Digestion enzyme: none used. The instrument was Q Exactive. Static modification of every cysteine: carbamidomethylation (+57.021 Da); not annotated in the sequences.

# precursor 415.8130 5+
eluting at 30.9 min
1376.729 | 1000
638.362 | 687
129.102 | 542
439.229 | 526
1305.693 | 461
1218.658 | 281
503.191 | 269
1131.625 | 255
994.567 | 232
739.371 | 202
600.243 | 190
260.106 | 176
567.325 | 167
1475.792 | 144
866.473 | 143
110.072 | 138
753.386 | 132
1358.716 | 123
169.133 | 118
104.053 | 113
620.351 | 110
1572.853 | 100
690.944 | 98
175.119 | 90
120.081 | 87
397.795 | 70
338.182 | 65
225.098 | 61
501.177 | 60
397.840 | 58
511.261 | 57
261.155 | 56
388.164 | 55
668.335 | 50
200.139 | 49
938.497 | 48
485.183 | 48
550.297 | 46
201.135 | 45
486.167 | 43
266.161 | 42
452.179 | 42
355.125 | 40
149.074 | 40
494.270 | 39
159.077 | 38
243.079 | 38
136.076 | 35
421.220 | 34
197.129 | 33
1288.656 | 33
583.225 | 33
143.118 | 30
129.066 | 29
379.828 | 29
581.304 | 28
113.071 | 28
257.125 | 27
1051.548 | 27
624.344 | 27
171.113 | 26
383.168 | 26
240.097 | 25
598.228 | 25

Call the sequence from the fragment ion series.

The neutral mass is 2074.029 Da for the 5+ precursor at m/z 415.8130.

y series, read from the C-terminus, beginning at water plus a proton (19.018):
y1 175.119: +156.101 = R
y2 338.182: +163.063 = Y
y3 439.229: +101.047 = T
y4 567.325: +128.096 = K
y5 638.362: +71.037 = A
y6 753.386: +115.024 = D
y7 866.473: +113.087 = L/I
y8 994.567: +128.094 = K
y9 1131.625: +137.058 = H
y10 1218.658: +87.033 = S
y11 1305.693: +87.035 = S
y12 1376.729: +71.036 = A
y13 1475.792: +99.063 = V
y14 1572.853: +97.061 = P
From the last y ion to the intact peptide (MH+): 502.18 = an unread stretch

From a start of one proton (1.007), the b ions read from the N-terminal end:
b2 260.106: +259.099 = maybe C(+57.02) + V, or M + Q; order not shown
b3 388.164: +128.058 = Q
b4 503.191: +115.027 = D
b5 600.243: +97.052 = P

So far the sequence reads <259.099>QDPVASSHKLDAKTYR, with masses in place of the unread parts. L is written for L/I.

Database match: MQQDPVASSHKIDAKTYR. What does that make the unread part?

259.099: MQ, 259.099 by calculation
The peptide's calculated mass is 2074.027 Da.

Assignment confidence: 99%
Peak annotations: 175.119 y1+ | 338.182 y2+ | 439.229 y3+ | 567.325 y4+ | 638.362 y5+ | 753.386 y6+ | 866.473 y7+ | 994.567 y8+ | 1131.625 y9+ | 1218.658 y10+ | 1305.693 y11+ | 1376.729 y12+ | 1475.792 y13+ | 1572.853 y14+ | 260.106 b2+ | 388.164 b3+ | 503.191 b4+ | 600.243 b5+ | 421.220 y3-H2O+ | 550.297 y4-NH3+ | 620.351 y5-H2O+ | 1288.656 y11-NH3+ | 1358.716 y12-H2O+ | 243.079 b2-NH3+ | 485.183 b4-H2O+ | 486.167 b4-NH3+ | 143.118 VA-CO internal | 159.077 AS internal | 169.133 PV-CO internal | 171.113 VA internal | 197.129 PV internal | 200.139 AK internal | 225.098 SH internal | 257.125 QQ internal | 266.161 HK internal | 383.168 ASSH internal | 494.270 HKID internal | 104.053 M immonium | 110.072 H immonium | 136.076 Y immonium